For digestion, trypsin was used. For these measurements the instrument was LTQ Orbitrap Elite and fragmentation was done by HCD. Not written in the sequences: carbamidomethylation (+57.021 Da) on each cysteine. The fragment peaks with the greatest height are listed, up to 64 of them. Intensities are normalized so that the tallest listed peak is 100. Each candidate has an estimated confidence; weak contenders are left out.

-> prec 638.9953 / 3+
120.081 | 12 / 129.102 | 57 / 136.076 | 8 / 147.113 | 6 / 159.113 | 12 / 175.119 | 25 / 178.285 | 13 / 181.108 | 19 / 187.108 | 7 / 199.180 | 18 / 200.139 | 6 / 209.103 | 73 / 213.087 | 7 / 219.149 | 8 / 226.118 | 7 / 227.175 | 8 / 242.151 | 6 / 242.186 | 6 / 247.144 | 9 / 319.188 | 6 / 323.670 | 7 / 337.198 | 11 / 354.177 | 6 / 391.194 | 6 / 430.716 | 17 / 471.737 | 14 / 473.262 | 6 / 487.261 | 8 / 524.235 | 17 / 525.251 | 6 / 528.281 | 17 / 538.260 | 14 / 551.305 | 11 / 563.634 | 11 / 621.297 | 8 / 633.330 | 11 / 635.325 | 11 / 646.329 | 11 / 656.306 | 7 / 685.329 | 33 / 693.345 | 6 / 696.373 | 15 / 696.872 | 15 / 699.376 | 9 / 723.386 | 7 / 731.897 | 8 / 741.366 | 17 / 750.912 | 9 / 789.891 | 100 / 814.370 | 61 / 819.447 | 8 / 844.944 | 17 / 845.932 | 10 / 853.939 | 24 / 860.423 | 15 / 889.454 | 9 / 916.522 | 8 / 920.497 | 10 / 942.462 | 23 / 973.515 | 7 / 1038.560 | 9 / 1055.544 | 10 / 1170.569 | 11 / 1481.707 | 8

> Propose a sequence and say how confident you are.
* HAKPPDVDLKEFFTDR: 99%

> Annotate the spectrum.
y1+ 175.119, y3+ 391.194, y4+ 538.260, y5+ 685.329, y6+ 814.370, y7+ 942.462, y7++ 471.737, y8+ 1055.544, y8++ 528.281, y9+ 1170.569, y10++ 635.325, y12+ 1481.707, y12++ 741.366, y13++ 789.891, y14++ 853.939, y15++ 889.454, b2+ 209.103, b3+ 337.198, b6+ 646.329, b6++ 323.670, b8+ 860.423, b8++ 430.716, b9+ 973.515, b9++ 487.261, b10++ 551.305, y14-H2O++ 844.944, b3-H2O+ 319.188, a2+ 181.108, AK internal 200.139, PD internal 213.087, LK internal 242.186, PPDVD internal 524.235, imm F 120.081

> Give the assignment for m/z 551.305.
What appears at m/z 551.305 is b10++, namely the first 10 residues (HAKPPDVDLK), charge 2+.

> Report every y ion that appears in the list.
y1, y3, y4, y5, y6, y7, y8, y9, y10, y12, y13, y14 and y15.

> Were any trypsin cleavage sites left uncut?
Missed cleavage count: 1; located after K10.